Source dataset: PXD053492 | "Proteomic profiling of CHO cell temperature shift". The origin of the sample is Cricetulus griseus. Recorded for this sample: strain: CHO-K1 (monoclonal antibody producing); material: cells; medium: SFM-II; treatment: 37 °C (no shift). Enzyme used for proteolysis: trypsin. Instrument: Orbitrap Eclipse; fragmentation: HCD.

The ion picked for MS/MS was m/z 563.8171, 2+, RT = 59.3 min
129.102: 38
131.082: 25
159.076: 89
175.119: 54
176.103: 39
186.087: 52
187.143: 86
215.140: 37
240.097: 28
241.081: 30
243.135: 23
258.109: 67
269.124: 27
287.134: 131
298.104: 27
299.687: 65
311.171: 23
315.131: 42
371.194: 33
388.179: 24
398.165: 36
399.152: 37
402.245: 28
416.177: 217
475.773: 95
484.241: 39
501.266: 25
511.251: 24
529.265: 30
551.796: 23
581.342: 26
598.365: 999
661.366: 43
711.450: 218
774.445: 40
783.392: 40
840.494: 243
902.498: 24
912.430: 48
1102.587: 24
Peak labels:
  131.082 a2
  159.076 b2
  175.119 y1
  186.087 int(GQ)
  215.140 int(EI-CO)
  240.097 int(QE-H2O)
  243.135 int(EI)
  258.109 int(QE)
  269.124 b3-H2O
  287.134 b3
  299.687 y5²⁺
  311.171 int(PVN)
  315.131 int(GQE)
  371.194 int(QEI)
  388.179 a4
  398.165 b4-H2O
  399.152 b4-NH3
  402.245 y3
  416.177 b4
  475.773 y8-H2O²⁺
  501.266 a5
  511.251 b5-H2O
  529.265 b5
  581.342 y5-NH3
  598.365 y5
  711.450 y6
  840.494 y7
Possible peptides:
#1 TGQEIPVNLR [0.90]
Mods: none; Precursor mass error: +4.8 ppm; Protein's organism: Cricetulus griseus; Observed mass: 1125.620 Da
Another precursor seems to contribute: QKHSQAVEELAEQLEQTKR (4+), giving y5 661.366, y6 774.445, y7 902.498, y9 1102.587